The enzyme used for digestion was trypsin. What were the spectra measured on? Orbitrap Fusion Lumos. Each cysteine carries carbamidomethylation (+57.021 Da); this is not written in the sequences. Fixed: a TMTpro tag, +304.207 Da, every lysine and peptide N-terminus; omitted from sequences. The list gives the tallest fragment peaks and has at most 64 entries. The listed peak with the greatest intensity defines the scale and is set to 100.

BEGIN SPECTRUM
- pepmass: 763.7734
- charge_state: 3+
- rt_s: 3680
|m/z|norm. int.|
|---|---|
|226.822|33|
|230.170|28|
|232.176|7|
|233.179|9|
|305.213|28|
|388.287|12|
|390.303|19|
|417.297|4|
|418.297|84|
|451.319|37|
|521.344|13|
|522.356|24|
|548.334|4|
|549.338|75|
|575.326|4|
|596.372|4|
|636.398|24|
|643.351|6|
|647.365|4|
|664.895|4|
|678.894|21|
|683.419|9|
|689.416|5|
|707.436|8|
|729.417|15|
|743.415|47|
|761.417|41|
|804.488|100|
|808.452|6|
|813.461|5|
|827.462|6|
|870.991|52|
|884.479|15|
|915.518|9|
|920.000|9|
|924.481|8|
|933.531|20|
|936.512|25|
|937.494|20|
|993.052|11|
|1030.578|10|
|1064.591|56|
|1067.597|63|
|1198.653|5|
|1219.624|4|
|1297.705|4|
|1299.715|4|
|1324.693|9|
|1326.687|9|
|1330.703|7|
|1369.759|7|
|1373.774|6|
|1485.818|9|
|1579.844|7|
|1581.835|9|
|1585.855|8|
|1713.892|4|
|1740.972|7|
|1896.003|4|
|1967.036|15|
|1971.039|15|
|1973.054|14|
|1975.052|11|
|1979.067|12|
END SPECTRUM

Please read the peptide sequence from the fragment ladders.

The precursor, m/z 763.7734 with charge state 3+, has neutral mass 2288.298 Da.

y ladder, starting at 19.018 for water plus a proton, read from the C-terminus:
y1 451.319: +432.301 = K(+304.21)
y2 522.356: +71.037 = A
y3 636.398: +114.042 = N
y4 707.436: +71.038 = A
y5 804.488: +97.052 = P
y6 933.531: +129.043 = E
y? 1740.972: +807.441 = a gap, not read here
From the final y ion to the whole peptide (MH+): 548.33 = maybe F + P, or L/I + M, after taking off the terminal +304.21; order not shown

The b series is read from the N-terminus and starts from a proton (1.007):
b1 418.297: +417.290 = L/I with the terminal +304.21
b2 549.338: +131.041 = M
b4 761.417: +212.079 = maybe D + P; order not shown
b5 924.481: +163.064 = Y
b7 1485.818: +561.337 = maybe E + K(+304.21); order not shown

The complement of y 933.531 lies 432.30 from b 924.481: K(+304.21)

Combined: LM<212.079>YKEPANAK. These steps give only the mass of each gap. L is written for L/I.

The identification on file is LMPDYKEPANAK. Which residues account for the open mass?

PD accounts for the 212.079 gap (calc. 212.080).
The peptide's calculated mass is 2288.302 Da.

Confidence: 99%
Assignments: [(305.21, "intact tag"), (390.30, "a1"), (418.30, "b1"), (451.32, "y1"), (521.34, "a2"), (522.36, "y2"), (549.34, "b2"), (596.37, "int YK"), (636.40, "y3"), (678.89, "b6++"), (683.42, "y7++"), (707.44, "y4"), (743.42, "b7++"), (761.42, "b4"), (804.49, "y5"), (808.45, "int PDYK"), (813.46, "y9-H2O++"), (827.46, "b9++"), (870.99, "y10++"), (884.48, "b10++"), (915.52, "y6-H2O"), (920.00, "b11++"), (924.48, "b5"), (933.53, "y6"), (936.51, "y11++"), (937.49, "int PDYKE"), (1485.82, "b7"), (1740.97, "y10")]